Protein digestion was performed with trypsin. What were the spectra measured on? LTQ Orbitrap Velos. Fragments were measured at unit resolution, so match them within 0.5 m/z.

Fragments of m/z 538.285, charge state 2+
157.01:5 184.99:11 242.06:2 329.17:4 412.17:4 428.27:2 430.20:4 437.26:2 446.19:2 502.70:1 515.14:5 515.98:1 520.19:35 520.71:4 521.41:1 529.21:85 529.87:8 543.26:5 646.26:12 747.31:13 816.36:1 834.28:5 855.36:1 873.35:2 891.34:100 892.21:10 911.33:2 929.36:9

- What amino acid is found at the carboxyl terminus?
  Lysine, written K.

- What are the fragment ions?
  y3: 446.19
y4: 543.26
y5: 646.26
y6: 747.31
y7: 834.28
y8: 891.34
b2: 184.99
b4: 329.17
b5: 430.20
b9: 929.36
y3-H2O: 428.27
y8-H2O: 873.35
y8-H2O++: 437.26
b5-H2O: 412.17
b6-H2O: 515.14
b9-H2O: 911.33
a2: 157.01
prec-H2O++: 529.21
b6-H2O 13C: 515.98
y8 13C: 892.21

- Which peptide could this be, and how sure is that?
  1. AIGSTCPWLK - 99%

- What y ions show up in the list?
  y3, y4, y5, y6, y7 and y8.

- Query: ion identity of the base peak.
  m/z 891.34 is identified as y8, representing the last 8 residues (GSTCPWLK), charge 1+.

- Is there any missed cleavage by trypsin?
  There are none.